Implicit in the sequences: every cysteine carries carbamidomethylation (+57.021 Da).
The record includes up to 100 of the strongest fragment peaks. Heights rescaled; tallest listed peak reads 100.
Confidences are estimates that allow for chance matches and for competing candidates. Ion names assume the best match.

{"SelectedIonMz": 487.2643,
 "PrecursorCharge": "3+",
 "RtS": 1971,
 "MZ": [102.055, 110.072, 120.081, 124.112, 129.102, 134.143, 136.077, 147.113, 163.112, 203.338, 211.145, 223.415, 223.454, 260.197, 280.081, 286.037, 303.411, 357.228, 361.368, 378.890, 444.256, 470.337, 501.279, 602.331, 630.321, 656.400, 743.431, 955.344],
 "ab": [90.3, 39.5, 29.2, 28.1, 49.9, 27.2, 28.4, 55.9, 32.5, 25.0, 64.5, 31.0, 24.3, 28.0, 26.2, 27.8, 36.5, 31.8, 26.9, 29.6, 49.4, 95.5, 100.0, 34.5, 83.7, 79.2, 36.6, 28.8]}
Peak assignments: y1 147.113, y2 260.197, y4 470.337, y6 656.400, y7 743.431, b3 357.228, b4 444.256, b5 501.279, b6 630.321, y1-H2O 129.102, a6 602.331, internal PL 211.145, E immonium 102.055
Rank 1: RSLSGESSGEPLIK 99%
PTMs: none
Precursor error: +2.2 ppm
Intensity explained: 64%
Backbone bonds with an ion: 9 of 13
Measured neutral mass: 1458.771 Da

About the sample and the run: The digesting enzyme was trypsin. Acquisition: HCD on Q Exactive.